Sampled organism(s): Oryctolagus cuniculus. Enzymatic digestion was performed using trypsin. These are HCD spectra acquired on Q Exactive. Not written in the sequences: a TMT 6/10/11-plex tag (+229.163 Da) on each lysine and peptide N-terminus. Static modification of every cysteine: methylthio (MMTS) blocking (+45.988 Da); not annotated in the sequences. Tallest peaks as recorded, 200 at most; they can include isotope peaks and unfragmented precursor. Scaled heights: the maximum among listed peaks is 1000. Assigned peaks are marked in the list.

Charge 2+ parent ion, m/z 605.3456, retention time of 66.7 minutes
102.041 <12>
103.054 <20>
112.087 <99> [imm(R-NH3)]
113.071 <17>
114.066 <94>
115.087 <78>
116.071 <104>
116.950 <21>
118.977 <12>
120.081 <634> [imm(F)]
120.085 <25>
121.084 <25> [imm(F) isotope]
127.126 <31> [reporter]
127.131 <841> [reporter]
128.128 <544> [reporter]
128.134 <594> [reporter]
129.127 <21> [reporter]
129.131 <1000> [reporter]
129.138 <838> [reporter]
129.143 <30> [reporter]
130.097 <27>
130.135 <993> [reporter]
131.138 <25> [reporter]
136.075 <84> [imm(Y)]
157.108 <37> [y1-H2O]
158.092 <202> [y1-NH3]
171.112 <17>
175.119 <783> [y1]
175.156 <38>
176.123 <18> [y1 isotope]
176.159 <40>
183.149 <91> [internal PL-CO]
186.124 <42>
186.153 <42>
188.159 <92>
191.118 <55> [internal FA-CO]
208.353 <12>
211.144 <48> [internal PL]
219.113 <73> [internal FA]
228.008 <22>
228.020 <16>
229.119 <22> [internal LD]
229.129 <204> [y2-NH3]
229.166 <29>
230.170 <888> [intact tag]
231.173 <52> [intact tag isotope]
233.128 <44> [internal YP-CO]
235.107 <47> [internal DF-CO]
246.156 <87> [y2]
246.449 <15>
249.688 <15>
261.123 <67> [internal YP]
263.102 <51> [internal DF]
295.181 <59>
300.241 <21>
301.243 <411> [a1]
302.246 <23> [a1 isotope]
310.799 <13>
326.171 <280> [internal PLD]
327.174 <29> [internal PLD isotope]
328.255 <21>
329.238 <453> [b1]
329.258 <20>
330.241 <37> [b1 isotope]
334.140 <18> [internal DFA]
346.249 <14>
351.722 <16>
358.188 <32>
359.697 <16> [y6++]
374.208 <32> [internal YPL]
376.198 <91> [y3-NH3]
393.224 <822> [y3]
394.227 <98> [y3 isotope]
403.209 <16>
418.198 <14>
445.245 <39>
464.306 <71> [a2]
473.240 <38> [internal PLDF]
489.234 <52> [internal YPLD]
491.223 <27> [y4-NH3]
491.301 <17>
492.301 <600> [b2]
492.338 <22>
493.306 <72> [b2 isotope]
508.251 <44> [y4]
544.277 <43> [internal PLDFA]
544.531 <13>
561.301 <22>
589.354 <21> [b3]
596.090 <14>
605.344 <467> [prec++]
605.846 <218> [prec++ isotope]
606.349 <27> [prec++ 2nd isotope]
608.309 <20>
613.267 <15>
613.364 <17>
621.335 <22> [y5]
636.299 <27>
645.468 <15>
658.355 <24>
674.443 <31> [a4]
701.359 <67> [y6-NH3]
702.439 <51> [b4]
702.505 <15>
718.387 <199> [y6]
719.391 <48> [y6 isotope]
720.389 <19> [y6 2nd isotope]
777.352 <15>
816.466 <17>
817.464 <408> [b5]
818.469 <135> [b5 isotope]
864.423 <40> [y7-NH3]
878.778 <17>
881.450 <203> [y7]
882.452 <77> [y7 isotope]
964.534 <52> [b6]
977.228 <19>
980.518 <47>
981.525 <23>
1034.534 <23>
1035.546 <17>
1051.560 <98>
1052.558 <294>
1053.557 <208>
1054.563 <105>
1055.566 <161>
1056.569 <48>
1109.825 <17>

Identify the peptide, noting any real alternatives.
VYPLDFAR
Estimated confidence: 99%
Close rivals: none in contention

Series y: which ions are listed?
y1, y2, y3, y4, y5, y6 and y7.

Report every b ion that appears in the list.
b1, b2, b3, b4, b5 and b6.

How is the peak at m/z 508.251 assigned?
The peak at m/z 508.251 is the ion y4, which here means the last 4 residues (DFAR), charge 1+.

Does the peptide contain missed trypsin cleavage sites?
Count: 0.